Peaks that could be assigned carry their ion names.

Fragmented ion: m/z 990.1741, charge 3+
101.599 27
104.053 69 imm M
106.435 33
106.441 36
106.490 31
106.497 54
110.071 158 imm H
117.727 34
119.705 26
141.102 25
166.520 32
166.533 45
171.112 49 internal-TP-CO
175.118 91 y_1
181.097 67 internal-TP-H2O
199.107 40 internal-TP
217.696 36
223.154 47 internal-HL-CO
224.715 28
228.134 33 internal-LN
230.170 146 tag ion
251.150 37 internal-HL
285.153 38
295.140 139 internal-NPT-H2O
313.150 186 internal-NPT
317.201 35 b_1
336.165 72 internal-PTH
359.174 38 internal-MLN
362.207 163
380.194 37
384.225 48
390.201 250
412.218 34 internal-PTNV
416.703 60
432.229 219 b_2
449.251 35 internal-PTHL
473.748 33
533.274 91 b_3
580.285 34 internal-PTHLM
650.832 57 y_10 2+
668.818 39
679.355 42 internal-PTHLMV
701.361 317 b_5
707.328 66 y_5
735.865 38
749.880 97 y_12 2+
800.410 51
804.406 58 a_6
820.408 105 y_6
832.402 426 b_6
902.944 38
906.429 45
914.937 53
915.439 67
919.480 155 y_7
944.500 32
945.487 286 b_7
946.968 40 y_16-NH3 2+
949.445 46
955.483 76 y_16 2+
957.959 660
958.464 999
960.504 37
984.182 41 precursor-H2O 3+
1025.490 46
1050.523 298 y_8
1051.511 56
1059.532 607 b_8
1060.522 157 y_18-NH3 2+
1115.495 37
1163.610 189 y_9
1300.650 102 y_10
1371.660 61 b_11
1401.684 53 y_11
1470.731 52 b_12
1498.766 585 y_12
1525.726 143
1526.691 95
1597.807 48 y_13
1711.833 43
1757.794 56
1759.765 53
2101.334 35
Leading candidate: (tmt)-SDTPAMLNPTNVPTHLMVLC(cam)C(cam)VLR (99%)
Monoisotopic mass: 2967.5006 Da
Bond coverage: 17 of 23
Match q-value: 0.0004
Source protein: Family with sequence similarity 120 member C (FAM120C, A0A8V1AA09)
Location: 674-697
Neutral mass: 2967.500 Da

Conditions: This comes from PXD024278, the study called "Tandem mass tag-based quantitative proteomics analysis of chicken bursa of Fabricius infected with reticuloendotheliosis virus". Sample origin: Gallus gallus. Experimental condition: strain: specific-pathogen-free chicken; material: bursa of Fabricius; fraction: 5. The proteins were cleaved with trypsin. MS instrument: Q Exactive Plus | fragmentation: HCD.